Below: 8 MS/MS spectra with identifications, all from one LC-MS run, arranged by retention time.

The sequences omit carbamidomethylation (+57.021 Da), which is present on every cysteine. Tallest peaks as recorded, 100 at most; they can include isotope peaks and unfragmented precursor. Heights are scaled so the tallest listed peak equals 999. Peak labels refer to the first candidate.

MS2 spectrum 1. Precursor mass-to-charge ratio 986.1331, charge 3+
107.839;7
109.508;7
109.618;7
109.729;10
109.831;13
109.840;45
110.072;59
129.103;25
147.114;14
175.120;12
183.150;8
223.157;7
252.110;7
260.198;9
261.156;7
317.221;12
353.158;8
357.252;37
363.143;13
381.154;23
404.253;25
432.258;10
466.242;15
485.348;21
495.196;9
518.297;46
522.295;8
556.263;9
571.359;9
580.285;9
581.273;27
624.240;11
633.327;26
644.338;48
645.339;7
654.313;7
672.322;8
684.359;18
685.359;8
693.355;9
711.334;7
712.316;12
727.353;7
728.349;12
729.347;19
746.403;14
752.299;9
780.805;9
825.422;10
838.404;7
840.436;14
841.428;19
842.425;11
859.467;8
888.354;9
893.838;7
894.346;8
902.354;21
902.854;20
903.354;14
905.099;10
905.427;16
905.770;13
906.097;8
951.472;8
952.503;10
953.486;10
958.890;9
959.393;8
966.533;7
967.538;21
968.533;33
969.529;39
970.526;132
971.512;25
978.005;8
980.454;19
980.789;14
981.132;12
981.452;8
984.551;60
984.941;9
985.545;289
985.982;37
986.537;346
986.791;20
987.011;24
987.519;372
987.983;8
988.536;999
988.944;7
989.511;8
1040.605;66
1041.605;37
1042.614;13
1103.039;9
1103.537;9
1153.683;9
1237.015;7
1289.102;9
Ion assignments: 147.114 -> y1; 260.198 -> y2; 357.252 -> y3; 485.348 -> y4; 1040.605 -> y9; 1153.683 -> y10; 905.099 -> y23+++; 381.154 -> b3; 495.196 -> b4; 624.240 -> b5; 752.299 -> b6; 902.354 -> b15++; 958.890 -> b16++; 129.103 -> y1-H2O; 363.143 -> b3-H2O; 893.838 -> b15-NH3++; 353.158 -> a3; 980.454 -> p-NH3+++; 110.072 -> imm. H; 894.346 -> b15-NH3++ isotope; 902.854 -> b15++ isotope; 903.354 -> b15++ 2nd isotope; 905.427 -> y23+++ isotope; 959.393 -> b16++ isotope; 980.789 -> p-NH3+++ isotope; 981.132 -> p-NH3+++ 2nd isotope; 1041.605 -> y9 isotope; 1042.614 -> y9 2nd isotope
Peptide candidates:
- NEHNEQGEQNENNEHIPTLEDKPLK (confidence 0.90)
Modified residues: none
Precursor neutral mass: 2955.377 Da
Order not fixed by the main ion series: N1-E2, G7-H15, P17-D21

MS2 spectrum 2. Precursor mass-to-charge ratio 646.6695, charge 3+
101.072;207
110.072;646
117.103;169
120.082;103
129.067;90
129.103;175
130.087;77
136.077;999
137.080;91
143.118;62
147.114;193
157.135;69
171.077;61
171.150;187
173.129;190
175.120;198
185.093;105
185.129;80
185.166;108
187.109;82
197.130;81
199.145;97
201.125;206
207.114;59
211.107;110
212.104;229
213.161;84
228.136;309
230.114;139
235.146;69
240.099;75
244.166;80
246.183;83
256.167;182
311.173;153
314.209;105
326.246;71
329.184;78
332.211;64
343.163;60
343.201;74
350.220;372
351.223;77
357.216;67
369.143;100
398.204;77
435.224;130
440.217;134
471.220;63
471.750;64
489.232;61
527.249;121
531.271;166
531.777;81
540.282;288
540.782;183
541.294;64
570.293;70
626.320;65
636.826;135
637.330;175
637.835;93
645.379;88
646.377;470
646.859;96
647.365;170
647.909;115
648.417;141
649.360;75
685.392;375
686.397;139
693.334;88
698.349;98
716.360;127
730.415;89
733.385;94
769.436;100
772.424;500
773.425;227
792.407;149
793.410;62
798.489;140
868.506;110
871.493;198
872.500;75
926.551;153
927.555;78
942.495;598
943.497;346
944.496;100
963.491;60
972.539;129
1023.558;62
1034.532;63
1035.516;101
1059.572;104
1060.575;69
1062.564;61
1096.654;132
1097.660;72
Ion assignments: 147.114 -> y1; 246.183 -> y2; 685.392 -> y6; 343.201 -> y6++; 772.424 -> y7; 871.493 -> y8; 972.539 -> y9; 1059.572 -> y10; 228.136 -> b2; 329.184 -> b3; 716.360 -> b7; 129.103 -> y1-H2O; 130.087 -> y1-NH3; 357.216 -> y3-H2O; 211.107 -> b2-NH3; 311.173 -> b3-H2O; 570.293 -> b6-H2O; 698.349 -> b7-H2O; 343.163 -> int(NVE); 398.204 -> int(VSPN); 440.217 -> int(PNVE); 101.072 -> imm. Q; 136.077 -> imm. Y; 137.080 -> imm. Y isotope; 686.397 -> y6 isotope; 773.425 -> y7 isotope; 872.500 -> y8 isotope; 1060.575 -> y10 isotope
Peptide candidates:
- VQTGTTQYSTVSPNVEVK (confidence 0.99)
Modified residues: none
Precursor neutral mass: 1936.987 Da
Order not fixed by the main ion series: V1-Q2, G4-Q7, P13-E16

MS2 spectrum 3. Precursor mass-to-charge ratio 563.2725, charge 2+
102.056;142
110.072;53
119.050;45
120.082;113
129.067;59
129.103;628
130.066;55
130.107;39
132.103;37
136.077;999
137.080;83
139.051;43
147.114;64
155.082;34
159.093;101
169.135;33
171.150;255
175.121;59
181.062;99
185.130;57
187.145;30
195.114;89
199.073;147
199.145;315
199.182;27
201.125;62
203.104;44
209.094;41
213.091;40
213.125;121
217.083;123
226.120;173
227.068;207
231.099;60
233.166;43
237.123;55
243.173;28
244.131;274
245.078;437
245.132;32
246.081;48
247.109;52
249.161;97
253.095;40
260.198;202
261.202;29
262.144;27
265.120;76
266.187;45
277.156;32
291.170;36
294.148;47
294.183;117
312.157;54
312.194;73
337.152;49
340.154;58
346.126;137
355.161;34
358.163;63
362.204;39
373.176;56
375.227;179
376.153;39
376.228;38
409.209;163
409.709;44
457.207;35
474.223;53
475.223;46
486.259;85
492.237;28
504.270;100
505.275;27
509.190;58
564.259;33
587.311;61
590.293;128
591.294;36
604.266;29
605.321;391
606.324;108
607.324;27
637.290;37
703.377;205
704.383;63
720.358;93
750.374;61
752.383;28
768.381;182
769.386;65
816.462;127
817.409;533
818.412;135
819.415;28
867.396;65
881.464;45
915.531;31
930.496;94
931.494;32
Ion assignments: 132.103 -> y1; 260.198 -> y2; 375.227 -> y3; 504.270 -> y4; 605.321 -> y5; 768.381 -> y6; 881.464 -> y7; 245.078 -> b2; 358.163 -> b3; 243.173 -> y2-NH3; 486.259 -> y4-H2O; 587.311 -> y5-H2O; 750.374 -> y6-H2O; 227.068 -> b2-H2O; 340.154 -> b3-H2O; 604.266 -> b5-H2O; 102.056 -> a1; 217.083 -> a2; 346.126 -> int(TED); 355.161 -> int(EDK-H2O); 373.176 -> int(EDK); 474.223 -> int(TEDK); 509.190 -> int(YTED); 136.077 -> imm. Y; 137.080 -> imm. Y isotope; 246.081 -> b2 isotope; 261.202 -> y2 isotope; 376.228 -> y3 isotope; 505.275 -> y4 isotope; 606.324 -> y5 isotope; 607.324 -> y5 2nd isotope; 769.386 -> y6 isotope
Peptide candidates:
- EDLYTEDKI (confidence 0.99)
Modified residues: none
Precursor neutral mass: 1124.530 Da
Order not fixed by the main ion series: E1-D2

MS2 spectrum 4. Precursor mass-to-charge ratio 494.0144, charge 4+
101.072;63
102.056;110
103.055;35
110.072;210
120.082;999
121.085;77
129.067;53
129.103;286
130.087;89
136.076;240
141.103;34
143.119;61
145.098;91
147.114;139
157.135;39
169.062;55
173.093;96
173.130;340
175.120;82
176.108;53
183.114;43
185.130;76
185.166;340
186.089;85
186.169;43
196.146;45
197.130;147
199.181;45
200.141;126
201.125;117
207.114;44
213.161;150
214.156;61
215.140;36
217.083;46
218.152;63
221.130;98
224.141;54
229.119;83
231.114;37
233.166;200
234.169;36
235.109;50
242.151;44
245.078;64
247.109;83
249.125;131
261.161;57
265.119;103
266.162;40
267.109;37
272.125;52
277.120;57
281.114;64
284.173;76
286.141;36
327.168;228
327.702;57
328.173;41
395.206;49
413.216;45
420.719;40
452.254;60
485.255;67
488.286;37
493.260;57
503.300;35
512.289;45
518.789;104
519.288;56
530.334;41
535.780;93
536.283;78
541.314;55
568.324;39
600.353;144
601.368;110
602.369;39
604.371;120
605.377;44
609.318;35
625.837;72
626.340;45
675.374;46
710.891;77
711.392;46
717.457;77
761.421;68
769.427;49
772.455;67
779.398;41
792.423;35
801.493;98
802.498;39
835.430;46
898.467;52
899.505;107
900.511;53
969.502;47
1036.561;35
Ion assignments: 175.120 -> y1; 503.300 -> y5; 600.353 -> y6; 899.505 -> y9; 518.789 -> y10++; 568.324 -> y11++; 625.837 -> y12++; 675.374 -> y13++; 710.891 -> y14++; 792.423 -> y15++; 261.161 -> b2; 233.166 -> a2; 286.141 -> int(AVD); 102.056 -> imm. E; 110.072 -> imm. H; 120.082 -> imm. F; 136.076 -> imm. Y; 121.085 -> imm. F isotope; 234.169 -> a2 isotope; 519.288 -> y10++ isotope; 626.340 -> y12++ isotope; 711.392 -> y14++ isotope; 900.511 -> y9 isotope
Peptide candidates:
- LFEYAVDVHGNKPALGSR (confidence 0.99)
Modified residues: none
Precursor neutral mass: 1972.028 Da
Order not fixed by the main ion series: L1-F2, G10-K12, A14-S17
Likely interfering peptide: QLIDEGTFTAEDIKEHK, charge 4, m/z 494.25; its peaks: 147.114 -> y1; 242.151 -> b2; 284.173 -> y2; 413.216 -> y3; 541.314 -> y4; 769.427 -> y6; 898.467 -> y7; 969.502 -> y8

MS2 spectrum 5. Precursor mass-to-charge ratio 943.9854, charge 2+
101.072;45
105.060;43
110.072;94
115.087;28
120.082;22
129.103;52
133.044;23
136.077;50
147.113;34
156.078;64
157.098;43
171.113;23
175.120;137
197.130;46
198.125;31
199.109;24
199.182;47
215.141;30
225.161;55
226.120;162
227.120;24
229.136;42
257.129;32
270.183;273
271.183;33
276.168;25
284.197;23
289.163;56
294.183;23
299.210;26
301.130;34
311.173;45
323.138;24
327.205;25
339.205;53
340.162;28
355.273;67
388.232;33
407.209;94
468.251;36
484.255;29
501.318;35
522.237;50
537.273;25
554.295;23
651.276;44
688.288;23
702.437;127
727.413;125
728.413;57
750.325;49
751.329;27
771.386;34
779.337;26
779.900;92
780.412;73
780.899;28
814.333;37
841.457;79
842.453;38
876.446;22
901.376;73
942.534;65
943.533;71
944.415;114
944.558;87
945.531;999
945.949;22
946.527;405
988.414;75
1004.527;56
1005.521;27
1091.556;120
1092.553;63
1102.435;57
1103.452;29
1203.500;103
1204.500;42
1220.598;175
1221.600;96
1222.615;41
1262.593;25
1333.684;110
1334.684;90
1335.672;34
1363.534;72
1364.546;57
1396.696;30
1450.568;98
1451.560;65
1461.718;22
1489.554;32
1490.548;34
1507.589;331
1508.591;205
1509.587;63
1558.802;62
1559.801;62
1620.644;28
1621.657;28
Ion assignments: 175.120 -> y1; 289.163 -> y2; 388.232 -> y3; 501.318 -> y4; 727.413 -> y6; 841.457 -> y7; 1004.527 -> y8; 1091.556 -> y9; 1220.598 -> y10; 1333.684 -> y11; 1558.802 -> y13; 779.900 -> y13++; 215.141 -> b2; 554.295 -> b5; 771.386 -> y13-NH3++; 197.130 -> b2-H2O; 311.173 -> b3-H2O; 537.273 -> b5-NH3; 327.205 -> int(LVN); 339.205 -> int(PQL); 340.162 -> int(NPQ); 468.251 -> int(PQLE); 101.072 -> imm. Q; 136.077 -> imm. Y; 728.413 -> y6 isotope; 842.453 -> y7 isotope; 1092.553 -> y9 isotope; 1221.600 -> y10 isotope; 1334.684 -> y11 isotope; 1559.801 -> y13 isotope
Peptide candidates:
- ITNPQLESYNPELVNR (confidence 0.99)
Modified residues: none
Precursor neutral mass: 1885.956 Da
Order not fixed by the main ion series: I1-T2, P4-Q5, P11-E12

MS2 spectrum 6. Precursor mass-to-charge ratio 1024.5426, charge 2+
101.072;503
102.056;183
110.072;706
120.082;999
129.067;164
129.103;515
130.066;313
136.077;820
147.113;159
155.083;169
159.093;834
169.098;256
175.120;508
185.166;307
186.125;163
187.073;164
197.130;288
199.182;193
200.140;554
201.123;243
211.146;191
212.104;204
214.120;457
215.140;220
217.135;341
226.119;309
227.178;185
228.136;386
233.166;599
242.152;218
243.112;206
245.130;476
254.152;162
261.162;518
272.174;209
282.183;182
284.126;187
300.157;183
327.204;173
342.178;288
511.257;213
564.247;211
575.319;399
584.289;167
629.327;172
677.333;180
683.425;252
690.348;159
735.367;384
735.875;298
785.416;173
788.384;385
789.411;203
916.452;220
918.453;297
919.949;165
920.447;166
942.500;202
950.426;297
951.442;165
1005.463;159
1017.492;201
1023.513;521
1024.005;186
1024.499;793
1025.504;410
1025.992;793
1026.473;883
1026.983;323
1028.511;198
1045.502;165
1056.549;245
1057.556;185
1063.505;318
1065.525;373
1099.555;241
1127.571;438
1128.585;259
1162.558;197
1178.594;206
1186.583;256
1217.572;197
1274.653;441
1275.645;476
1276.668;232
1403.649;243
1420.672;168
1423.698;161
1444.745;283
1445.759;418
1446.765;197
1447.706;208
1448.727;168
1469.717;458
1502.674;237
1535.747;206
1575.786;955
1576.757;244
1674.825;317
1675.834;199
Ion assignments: 175.120 -> y1; 272.174 -> y2; 683.425 -> y6; 942.500 -> y9; 1056.549 -> y10; 1127.571 -> y11; 1274.653 -> y12; 1444.745 -> y14; 1674.825 -> y16; 261.162 -> b2; 629.327 -> y12-NH3++; 233.166 -> a2; 102.056 -> imm. E; 120.082 -> imm. F; 1057.556 -> y10 isotope; 1275.645 -> y12 isotope; 1445.759 -> y14 isotope; 1446.765 -> y14 2nd isotope; 1675.834 -> y16 isotope
Peptide candidates:
- FIITEGLFANSGDIANLPR (confidence 0.90)
Modified residues: none
Precursor neutral mass: 2047.071 Da
Order not fixed by the main ion series: F1-I2, T4-E5, G6-L7, S11-D13, I14-L17

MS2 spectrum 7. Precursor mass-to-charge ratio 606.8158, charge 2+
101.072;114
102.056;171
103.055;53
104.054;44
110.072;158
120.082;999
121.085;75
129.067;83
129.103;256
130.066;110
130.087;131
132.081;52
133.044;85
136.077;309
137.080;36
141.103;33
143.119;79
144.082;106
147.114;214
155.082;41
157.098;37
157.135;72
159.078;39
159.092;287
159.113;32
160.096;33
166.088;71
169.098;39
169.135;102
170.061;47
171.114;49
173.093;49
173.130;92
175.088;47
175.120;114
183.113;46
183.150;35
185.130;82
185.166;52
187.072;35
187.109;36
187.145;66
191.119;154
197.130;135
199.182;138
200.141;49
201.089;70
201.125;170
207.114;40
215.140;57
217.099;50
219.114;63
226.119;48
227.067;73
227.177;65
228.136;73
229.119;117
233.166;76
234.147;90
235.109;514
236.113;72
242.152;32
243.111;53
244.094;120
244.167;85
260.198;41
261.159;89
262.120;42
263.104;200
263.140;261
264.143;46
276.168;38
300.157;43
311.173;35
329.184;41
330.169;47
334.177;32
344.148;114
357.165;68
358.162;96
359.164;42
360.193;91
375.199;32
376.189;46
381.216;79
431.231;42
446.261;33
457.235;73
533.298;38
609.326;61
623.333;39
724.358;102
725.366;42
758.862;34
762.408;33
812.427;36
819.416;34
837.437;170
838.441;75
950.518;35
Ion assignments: 147.114 -> y1; 234.147 -> y2; 381.216 -> y3; 609.326 -> y5; 724.358 -> y6; 837.437 -> y7; 950.518 -> y8; 263.104 -> b2; 376.189 -> b3; 129.103 -> y1-H2O; 130.087 -> y1-NH3; 235.109 -> a2; 344.148 -> int(IDD); 457.235 -> int(IIDD); 120.082 -> imm. F; 121.085 -> imm. F isotope; 236.113 -> a2 isotope; 725.366 -> y6 isotope; 838.441 -> y7 isotope
Peptide candidates:
- DFIIDDLFSK (confidence 0.99)
Modified residues: none
Precursor neutral mass: 1211.617 Da
Order not fixed by the main ion series: D1-F2, D6-L7

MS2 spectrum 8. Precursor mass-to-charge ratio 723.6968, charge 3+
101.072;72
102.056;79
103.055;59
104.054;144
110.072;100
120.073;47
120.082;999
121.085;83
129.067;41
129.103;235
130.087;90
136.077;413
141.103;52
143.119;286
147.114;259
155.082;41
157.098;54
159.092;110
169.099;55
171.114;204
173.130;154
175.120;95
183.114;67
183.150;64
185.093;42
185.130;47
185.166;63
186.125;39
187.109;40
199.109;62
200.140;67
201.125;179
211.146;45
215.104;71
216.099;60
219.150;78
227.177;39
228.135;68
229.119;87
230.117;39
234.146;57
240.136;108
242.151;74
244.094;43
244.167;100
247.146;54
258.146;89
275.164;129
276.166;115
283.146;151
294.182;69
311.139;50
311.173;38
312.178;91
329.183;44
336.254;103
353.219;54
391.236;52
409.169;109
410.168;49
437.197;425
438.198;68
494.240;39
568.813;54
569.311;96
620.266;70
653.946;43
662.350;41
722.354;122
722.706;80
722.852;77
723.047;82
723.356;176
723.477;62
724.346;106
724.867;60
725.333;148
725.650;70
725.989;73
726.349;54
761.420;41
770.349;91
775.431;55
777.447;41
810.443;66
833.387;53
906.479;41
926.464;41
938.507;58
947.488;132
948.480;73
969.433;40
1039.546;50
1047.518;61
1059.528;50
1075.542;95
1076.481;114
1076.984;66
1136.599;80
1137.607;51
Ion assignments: 147.114 -> y1; 294.182 -> y2; 926.464 -> y8; 1039.546 -> y9; 494.240 -> b4; 770.349 -> b6; 129.103 -> y1-H2O; 130.087 -> y1-NH3; 244.094 -> int(DAG); 101.072 -> imm. Q; 102.056 -> imm. E; 110.072 -> imm. H; 120.082 -> imm. F; 121.085 -> imm. F isotope
Peptide candidates:
- HDLQFEFVNLDAGFELFK (confidence 0.90)
Modified residues: none
Precursor neutral mass: 2168.069 Da
Order not fixed by the main ion series: H1-Q4, F5-E6, F7-N9, D11-L16
Likely interfering peptide: GISIQGEVGVDFPK, charge 2, m/z 723.39; its peaks: 171.114 -> b2; 244.167 -> y2; 258.146 -> b3; 391.236 -> y3; 662.350 -> y6; 761.420 -> y7; 947.488 -> y9; 1075.542 -> y10

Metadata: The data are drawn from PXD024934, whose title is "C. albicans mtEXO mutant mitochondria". Taxon: Candida albicans. Sample conditions: material: isolated mitochondria; extract: FASP trypsin digest. Proteolytic enzyme: trypsin. For these measurements the instrument was LTQ Orbitrap Elite and fragmentation was done by HCD.